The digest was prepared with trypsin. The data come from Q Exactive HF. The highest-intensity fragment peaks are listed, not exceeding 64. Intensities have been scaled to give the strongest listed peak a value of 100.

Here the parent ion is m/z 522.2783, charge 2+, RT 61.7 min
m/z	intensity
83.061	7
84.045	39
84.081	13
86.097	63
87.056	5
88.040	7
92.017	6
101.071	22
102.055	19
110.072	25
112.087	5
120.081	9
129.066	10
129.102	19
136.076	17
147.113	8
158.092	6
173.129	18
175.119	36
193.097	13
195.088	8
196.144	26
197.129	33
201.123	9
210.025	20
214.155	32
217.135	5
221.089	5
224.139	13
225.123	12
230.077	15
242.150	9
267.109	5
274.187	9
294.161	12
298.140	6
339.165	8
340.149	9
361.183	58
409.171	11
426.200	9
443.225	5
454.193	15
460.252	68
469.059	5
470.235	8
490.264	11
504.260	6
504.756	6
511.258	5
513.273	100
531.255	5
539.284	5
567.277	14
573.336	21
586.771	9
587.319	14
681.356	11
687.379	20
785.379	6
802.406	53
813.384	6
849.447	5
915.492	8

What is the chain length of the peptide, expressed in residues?
It has 9 residues.

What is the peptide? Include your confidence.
{"QLDNIVGER": "99%"}

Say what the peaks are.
{"175.119": "y1", "361.183": "y3", "460.252": "y4", "573.336": "y5", "687.379": "y6", "802.406": "y7", "915.492": "y8", "242.150": "b2", "158.092": "y1-NH3", "443.225": "y4-NH3", "785.379": "y7-NH3", "224.139": "b2-H2O", "225.123": "b2-NH3", "339.165": "b3-H2O", "340.149": "b3-NH3", "454.193": "b4-NH3", "567.277": "b5-NH3", "101.071": "a1", "214.155": "a2", "513.273": "p-H2O^2", "230.077": "int DN", "84.045": "Imm-E-H2O", "86.097": "Imm-L/I", "87.056": "Imm-N", "88.040": "Imm-D", "102.055": "Imm-E", "112.087": "Imm-R-NH3"}

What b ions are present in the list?
b2.

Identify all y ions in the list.
y1, y3, y4, y5, y6, y7 and y8.